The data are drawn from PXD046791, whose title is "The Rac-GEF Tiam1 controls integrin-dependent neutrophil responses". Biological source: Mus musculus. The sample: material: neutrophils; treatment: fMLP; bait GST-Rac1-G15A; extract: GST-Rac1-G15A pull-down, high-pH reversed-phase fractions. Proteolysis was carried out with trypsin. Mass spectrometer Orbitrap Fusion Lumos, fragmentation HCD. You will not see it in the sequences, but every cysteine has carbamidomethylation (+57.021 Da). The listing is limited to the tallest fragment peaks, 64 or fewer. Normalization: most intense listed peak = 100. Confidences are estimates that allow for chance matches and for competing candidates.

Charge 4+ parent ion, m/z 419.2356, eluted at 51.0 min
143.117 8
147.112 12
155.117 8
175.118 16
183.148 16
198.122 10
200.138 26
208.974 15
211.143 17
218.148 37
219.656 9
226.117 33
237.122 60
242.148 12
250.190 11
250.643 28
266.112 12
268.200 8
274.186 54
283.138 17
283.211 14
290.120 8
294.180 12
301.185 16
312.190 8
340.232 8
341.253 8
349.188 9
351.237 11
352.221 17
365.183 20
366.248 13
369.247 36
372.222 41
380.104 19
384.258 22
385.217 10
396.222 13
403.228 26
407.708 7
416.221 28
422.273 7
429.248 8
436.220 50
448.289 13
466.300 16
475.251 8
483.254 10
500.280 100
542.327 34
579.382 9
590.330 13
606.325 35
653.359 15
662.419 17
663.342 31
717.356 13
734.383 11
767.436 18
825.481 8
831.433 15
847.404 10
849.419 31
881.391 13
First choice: [+26.0157]-KLTPITYPQGLAM[+15.9949]AK
Confidence: good, 90%
PTMs: an acetaldehyde adduct on the N-terminus and oxidation on M13
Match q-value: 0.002
Source protein: Ras-related C3 botulinum toxin substrate 1 (Rac1, P63001)
Species: Mus musculus
Observed mass: 1672.913 Da
Order not shown by the fragments: T6-Y7, G10-L11
Ion assignments:
143.117 8 ?
147.112 12 y1
155.117 8 b1
175.118 16 ?
183.148 16 ?
198.122 10 ?
200.138 26 y2-H2O
208.974 15 ?
211.143 17 ?
218.148 37 y2
219.656 9 ?
226.117 33 ?
237.122 60 ?
242.148 12 int GLA
250.190 11 b2-H2O
250.643 28 ?
266.112 12 ?
268.200 8 b2
274.186 54 ?
283.138 17 int PQG
283.211 14 ?
290.120 8 ?
294.180 12 int LTP-H2O
301.185 16 y3-CH4SO
312.190 8 int LTP
340.232 8 ?
341.253 8 a3
349.188 9 ?
351.237 11 b3-H2O
352.221 17 b3-NH3
365.183 20 y3
366.248 13 ?
369.247 36 b3
372.222 41 y4-CH4SO
380.104 19 ?
384.258 22 ?
385.217 10 ?
396.222 13 int PQGL
403.228 26 ?
407.708 7 y8-NH3(2+)
416.221 28 y8(2+)
422.273 7 ?
429.248 8 ?
436.220 50 y4
448.289 13 b4-H2O
466.300 16 b4
475.251 8 int PITY
483.254 10 ?
500.280 100 ?
542.327 34 y6-CH4SO
579.382 9 b5
590.330 13 ?
606.325 35 y6
653.359 15 ?
662.419 17 b6-H2O
663.342 31 ?
717.356 13 y7-NH3
734.383 11 y7
767.436 18 y8-CH4SO
825.481 8 b7-H2O
831.433 15 y8
847.404 10 ?
849.419 31 ?
881.391 13 ?